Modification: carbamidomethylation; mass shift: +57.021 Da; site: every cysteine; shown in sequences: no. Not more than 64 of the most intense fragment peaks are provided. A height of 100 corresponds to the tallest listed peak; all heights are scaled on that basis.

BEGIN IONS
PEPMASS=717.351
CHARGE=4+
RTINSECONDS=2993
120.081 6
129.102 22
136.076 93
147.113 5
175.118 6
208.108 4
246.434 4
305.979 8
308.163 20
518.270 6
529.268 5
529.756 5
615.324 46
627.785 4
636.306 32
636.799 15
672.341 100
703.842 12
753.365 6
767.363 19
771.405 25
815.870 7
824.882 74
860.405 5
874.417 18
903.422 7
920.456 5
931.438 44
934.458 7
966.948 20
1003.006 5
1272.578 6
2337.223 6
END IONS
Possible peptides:
  [Acetyl]-TYTIRNEHVDYVDVGGAYVGPTQNR 80%
  something unlisted 20%
Labelled peaks:
136.076 Imm-Y
175.118 y1
308.163 y5(2+)
518.270 y4
615.324 y5
627.785 b10-17(2+)
636.306 b10(2+)
672.341 y6
767.363 b12(2+)
771.405 y7
815.870 b13-18(2+)
824.882 b13(2+)
874.417 b14(2+)
903.422 b7-17
920.456 b7
931.438 b16(2+)
934.458 y8
966.948 b17(2+)

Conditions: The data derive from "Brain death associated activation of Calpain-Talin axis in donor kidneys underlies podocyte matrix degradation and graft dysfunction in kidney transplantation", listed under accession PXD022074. The sample comes from Homo sapiens. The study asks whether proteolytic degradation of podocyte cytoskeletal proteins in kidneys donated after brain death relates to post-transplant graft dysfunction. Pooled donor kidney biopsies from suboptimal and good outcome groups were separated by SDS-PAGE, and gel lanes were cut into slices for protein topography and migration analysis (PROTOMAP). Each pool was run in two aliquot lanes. Cleavage enzyme: trypsin. Mass spectrometer used: Q Exactive HF.